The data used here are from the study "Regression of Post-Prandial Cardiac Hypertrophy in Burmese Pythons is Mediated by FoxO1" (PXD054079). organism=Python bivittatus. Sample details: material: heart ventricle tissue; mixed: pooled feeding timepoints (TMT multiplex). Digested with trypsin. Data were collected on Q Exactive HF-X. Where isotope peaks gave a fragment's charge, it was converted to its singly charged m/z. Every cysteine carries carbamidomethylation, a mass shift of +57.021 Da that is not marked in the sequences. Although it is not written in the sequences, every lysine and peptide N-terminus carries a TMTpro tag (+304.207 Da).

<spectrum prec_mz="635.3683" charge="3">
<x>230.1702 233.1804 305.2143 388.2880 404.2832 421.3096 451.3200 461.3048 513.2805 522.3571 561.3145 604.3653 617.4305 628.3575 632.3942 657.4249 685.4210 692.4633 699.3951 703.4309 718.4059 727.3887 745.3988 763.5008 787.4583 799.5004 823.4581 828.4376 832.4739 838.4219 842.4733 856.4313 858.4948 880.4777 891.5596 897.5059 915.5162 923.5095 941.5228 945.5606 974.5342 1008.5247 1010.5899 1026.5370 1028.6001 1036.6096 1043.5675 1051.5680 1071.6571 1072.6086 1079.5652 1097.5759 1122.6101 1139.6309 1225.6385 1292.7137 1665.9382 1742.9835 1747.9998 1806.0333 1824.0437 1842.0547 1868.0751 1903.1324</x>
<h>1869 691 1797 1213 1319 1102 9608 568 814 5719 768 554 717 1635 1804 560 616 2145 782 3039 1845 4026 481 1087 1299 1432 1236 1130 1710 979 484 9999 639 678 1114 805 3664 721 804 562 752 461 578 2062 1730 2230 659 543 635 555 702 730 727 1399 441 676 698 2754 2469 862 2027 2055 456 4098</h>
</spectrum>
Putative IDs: unknown